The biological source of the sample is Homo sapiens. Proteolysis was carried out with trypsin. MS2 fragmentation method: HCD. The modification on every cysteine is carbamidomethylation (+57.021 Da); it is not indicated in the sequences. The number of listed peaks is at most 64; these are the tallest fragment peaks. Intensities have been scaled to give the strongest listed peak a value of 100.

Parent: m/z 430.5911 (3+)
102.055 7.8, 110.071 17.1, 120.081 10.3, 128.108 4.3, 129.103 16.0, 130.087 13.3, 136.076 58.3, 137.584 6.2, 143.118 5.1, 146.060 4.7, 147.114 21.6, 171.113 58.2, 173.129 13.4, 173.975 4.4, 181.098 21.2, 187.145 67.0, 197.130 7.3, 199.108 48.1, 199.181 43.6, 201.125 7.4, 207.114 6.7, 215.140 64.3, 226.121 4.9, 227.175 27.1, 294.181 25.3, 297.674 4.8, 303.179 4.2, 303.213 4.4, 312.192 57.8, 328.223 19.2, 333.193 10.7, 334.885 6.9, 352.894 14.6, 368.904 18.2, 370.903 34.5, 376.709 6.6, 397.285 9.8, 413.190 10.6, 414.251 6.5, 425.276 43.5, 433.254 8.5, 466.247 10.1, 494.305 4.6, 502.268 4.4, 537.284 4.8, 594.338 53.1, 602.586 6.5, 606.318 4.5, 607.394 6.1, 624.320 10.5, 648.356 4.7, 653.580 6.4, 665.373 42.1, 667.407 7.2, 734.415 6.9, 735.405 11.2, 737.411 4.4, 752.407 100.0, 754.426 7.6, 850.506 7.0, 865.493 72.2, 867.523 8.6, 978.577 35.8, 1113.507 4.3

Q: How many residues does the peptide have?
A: 11 residues in total.

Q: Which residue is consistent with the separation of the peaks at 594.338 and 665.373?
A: Subtraction gives 71.035, which matches the residue mass of alanine (A) (71.037).

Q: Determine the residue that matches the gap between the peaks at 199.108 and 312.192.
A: A residue mass of 113.084, that of leucine or isoleucine (L/I), matches the observed gap of 113.084.

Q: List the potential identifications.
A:
  PTIILSAYQRK	99%

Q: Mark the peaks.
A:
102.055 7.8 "unknown", 110.071 17.1 "unknown", 120.081 10.3 "unknown", 128.108 4.3 "unknown", 129.103 16.0 "y1-H2O+", 130.087 13.3 "y1-NH3+", 136.076 58.3 "Y immonium", 137.584 6.2 "unknown", 143.118 5.1 "unknown", 146.060 4.7 "unknown", 147.114 21.6 "y1+", 171.113 58.2 "a2+", 173.129 13.4 "int. LS-CO", 173.975 4.4 "unknown", 181.098 21.2 "b2-H2O+", 187.145 67.0 "int. TI-CO", 197.130 7.3 "int. TI-H2O", 199.108 48.1 "b2+", 199.181 43.6 "int. II-CO", 201.125 7.4 "int. LS", 207.114 6.7 "unknown", 215.140 64.3 "int. TI", 226.121 4.9 "unknown", 227.175 27.1 "int. II", 294.181 25.3 "b3-H2O+", 297.674 4.8 "y4++", 303.179 4.2 "unknown", 303.213 4.4 "y2+", 312.192 57.8 "b3+", 328.223 19.2 "int. TII", 333.193 10.7 "y5++", 334.885 6.9 "unknown", 352.894 14.6 "unknown", 368.904 18.2 "unknown", 370.903 34.5 "unknown", 376.709 6.6 "y6++", 397.285 9.8 "a4+", 413.190 10.6 "unknown", 414.251 6.5 "y3-NH3+", 425.276 43.5 "b4+", 433.254 8.5 "y7++", 466.247 10.1 "unknown", 494.305 4.6 "unknown", 502.268 4.4 "unknown", 537.284 4.8 "unknown", 594.338 53.1 "y4+", 602.586 6.5 "unknown", 606.318 4.5 "unknown", 607.394 6.1 "unknown", 624.320 10.5 "unknown", 648.356 4.7 "y5-NH3+", 653.580 6.4 "unknown", 665.373 42.1 "y5+", 667.407 7.2 "unknown", 734.415 6.9 "unknown", 735.405 11.2 "unknown", 737.411 4.4 "unknown", 752.407 100.0 "y6+", 754.426 7.6 "unknown", 850.506 7.0 "unknown", 865.493 72.2 "y7+", 867.523 8.6 "unknown", 978.577 35.8 "y8+", 1113.507 4.3 "unknown"